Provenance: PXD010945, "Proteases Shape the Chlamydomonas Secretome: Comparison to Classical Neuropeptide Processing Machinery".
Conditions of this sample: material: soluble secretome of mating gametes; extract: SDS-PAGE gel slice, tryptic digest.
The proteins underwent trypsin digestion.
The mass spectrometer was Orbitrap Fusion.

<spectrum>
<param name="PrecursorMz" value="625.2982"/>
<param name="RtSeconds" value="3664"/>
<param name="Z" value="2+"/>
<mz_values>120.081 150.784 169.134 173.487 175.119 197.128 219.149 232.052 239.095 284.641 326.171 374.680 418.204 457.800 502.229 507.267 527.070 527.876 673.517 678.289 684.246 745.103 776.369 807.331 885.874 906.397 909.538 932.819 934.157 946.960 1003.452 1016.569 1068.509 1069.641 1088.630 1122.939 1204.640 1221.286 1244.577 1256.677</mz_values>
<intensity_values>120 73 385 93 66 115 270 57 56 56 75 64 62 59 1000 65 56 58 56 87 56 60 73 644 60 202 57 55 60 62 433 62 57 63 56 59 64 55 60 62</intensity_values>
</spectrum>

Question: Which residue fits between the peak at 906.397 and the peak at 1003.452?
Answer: The observed gap, 97.055, agrees with the residue mass of proline (P), 97.053.

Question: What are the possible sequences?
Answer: FVPVEEMQDR
Confidence: 99%

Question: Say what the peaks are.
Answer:
502.229 → y(8)++
807.331 → y(6)
1003.452 → y(8)
169.134 → internal VP-CO
219.149 → a(2)
906.397 → y(7)
120.081 → imm. F
197.128 → internal VP
678.289 → y(5)
326.171 → internal PVE
175.119 → y(1)
418.204 → y(3)